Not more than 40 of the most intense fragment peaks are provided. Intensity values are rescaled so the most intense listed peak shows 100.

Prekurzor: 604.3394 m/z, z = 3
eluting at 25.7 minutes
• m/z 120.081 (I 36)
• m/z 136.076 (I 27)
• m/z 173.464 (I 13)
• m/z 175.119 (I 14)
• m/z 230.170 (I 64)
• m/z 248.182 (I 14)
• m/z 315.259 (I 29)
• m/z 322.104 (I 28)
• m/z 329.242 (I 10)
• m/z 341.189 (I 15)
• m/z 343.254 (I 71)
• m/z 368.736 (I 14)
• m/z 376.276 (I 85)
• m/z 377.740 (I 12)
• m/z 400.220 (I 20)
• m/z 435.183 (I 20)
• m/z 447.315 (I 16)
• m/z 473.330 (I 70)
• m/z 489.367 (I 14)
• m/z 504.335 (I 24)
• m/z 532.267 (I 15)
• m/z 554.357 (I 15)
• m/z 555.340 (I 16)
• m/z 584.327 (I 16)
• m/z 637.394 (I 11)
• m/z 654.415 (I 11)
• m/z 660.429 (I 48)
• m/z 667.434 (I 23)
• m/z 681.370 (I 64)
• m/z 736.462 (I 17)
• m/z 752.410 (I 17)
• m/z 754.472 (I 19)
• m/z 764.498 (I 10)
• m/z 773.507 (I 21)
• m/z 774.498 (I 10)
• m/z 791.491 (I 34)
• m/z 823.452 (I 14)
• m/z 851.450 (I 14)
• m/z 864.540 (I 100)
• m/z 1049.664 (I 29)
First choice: (+229.16)-VPQLSFSAAPPPAGSR 0.99
Calculated monoisotopic mass: 1809.9940 Da
Matched intensity: 30%
Bonds covered: 9 of 15
Protein's organism: Chlamydomonas reinhardtii
Measured neutral mass: 1809.996 Da
Residues the ladder does not order: P2-Q3, F6-S7, P11-S15
Fragment assignments:
F immonium 120.081
y1 175.119
cleaved tag 230.170
b1 329.242
y7^2+ 341.189
b3 554.357
y6 584.327
b4 667.434
y7 681.370
b5-H2O 736.462
y8 752.410
b5 754.472
y9 823.452

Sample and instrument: Organism of origin: Chlamydomonas reinhardtii. The sample: material: extracellular vesicles from culture medium. The proteins underwent trypsin digestion. The instrument was Orbitrap Fusion, and the fragmentation method was HCD.